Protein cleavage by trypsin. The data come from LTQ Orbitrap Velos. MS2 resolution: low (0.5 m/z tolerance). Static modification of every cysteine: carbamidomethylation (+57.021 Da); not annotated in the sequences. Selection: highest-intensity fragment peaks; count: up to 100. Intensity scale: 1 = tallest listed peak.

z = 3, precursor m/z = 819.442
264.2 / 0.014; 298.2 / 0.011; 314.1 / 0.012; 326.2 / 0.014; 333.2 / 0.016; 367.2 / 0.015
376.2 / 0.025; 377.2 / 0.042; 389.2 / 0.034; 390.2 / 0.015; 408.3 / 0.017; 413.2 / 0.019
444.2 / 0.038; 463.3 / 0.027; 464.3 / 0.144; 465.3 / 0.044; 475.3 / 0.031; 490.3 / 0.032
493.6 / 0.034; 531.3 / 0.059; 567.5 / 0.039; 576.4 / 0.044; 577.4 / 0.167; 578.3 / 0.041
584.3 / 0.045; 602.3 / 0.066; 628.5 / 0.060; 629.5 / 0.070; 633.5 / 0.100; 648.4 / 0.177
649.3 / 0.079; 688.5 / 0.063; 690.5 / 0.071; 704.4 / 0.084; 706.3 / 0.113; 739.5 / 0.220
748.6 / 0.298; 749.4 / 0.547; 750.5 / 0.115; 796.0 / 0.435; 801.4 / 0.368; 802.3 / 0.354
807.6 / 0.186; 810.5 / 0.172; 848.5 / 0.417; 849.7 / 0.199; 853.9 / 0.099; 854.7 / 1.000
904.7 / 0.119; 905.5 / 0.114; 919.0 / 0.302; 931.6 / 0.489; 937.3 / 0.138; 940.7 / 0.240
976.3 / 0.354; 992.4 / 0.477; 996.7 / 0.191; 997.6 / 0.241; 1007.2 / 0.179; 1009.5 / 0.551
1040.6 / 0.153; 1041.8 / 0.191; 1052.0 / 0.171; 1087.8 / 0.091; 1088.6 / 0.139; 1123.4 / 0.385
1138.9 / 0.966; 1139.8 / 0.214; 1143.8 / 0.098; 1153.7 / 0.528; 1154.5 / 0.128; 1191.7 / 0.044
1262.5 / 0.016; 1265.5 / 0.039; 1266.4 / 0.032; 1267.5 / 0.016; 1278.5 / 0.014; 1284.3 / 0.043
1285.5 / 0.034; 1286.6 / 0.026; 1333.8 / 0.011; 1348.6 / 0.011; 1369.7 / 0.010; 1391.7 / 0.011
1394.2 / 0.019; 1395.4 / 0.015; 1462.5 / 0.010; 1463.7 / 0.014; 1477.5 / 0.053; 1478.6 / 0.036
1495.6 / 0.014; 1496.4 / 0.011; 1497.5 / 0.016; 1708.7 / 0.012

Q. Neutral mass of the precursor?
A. The calculation (m/z − 1.00728) × 3 returns 2455.304 Da.

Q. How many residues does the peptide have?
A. Length: 25 residues.

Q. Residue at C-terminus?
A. The residue is lysine (K).

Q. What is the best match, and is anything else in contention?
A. AVSDASAGDYGSAIETLVTAISLIK(+4)
Estimated confidence: near certain

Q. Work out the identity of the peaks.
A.
377.2  y3
444.2  b5
464.3  y4
465.3  y4+i
531.3  b6
577.4  y5
578.3  y5+i
584.3  b7-H2O
602.3  b7
633.5  b14(2+)
648.4  y6
649.3  y6+i
688.5  y13(2+)
739.5  b16-H2O(2+)
748.6  b16(2+)
749.4  y7
750.5  y7+i
796.0  b17-H2O(2+)
848.5  y8
849.7  y8+i
854.7  b18(2+)
904.7  b19(2+)
931.6  b20-H2O(2+)
937.3  b10
940.7  b20(2+)
976.3  b11-H2O
996.7  b21(2+)
1007.2  y20(2+)
1040.6  b22(2+)
1143.8  y23(2+)
1153.7  b24(2+)
1191.7  y11
1265.5  b14
1266.4  b14+i

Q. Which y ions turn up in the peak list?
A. y3, y4, y5, y6, y7, y8, y11, y13, y20 and y23.

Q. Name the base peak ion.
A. The peak at m/z 854.7 belongs to b18(2+), i.e. the first 18 residues (AVSDASAGDYGSAIETLV), charge 2+.

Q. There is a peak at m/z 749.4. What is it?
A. That peak, m/z 749.4, is y7: the last 7 residues (TAISLIK), charge 1+.